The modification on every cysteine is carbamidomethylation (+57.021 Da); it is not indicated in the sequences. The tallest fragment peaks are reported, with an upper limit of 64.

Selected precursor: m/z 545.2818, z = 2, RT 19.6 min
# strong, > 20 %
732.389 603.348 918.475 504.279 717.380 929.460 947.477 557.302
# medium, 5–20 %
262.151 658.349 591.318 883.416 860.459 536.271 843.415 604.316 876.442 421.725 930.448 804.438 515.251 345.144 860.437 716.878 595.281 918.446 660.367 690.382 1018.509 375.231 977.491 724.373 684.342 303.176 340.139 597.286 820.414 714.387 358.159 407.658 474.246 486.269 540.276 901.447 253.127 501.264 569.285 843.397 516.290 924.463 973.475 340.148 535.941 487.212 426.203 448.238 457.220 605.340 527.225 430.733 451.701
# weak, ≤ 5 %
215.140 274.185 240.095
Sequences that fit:
#1 AASQEVELSR | 99%
Modified residues: none
Precursor error: +2.6 ppm
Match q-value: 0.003
From protein: TonB accessory protein exbB (exbB, A0A0H3CAE9)
Observed mass: 1088.549 Da
Order not fixed by the main ion series: S9-R10
Labelled peaks: y6 = 732.389, y5 = 603.348, y4 = 504.279, y8-H2O = 929.460, y8 = 947.477, y2 = 262.151, precursor-H2O++ = 536.271, y7-NH3 = 843.415, y7-H2O++ = 421.725, y8-NH3 = 930.448, y7 = 860.437, y9 = 1018.509, y3 = 375.231, y6-H2O = 714.387, int. EVE = 358.159, y8++ = 474.246, y4-H2O = 486.269, int. EVE-H2O = 340.148, b5 = 487.212, y7++ = 430.733

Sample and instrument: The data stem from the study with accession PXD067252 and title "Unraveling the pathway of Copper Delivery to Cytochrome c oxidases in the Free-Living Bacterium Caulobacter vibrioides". The sample is from Caulobacter vibrioides NA1000. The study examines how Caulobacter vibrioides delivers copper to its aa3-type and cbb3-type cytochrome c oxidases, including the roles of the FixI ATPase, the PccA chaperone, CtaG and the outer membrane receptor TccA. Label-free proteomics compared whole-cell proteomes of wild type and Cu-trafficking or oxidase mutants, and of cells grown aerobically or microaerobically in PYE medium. The sample: strain: NA1000; material: whole cells. Proteolytic enzyme: trypsin. Source instrument: timsTOF Pro.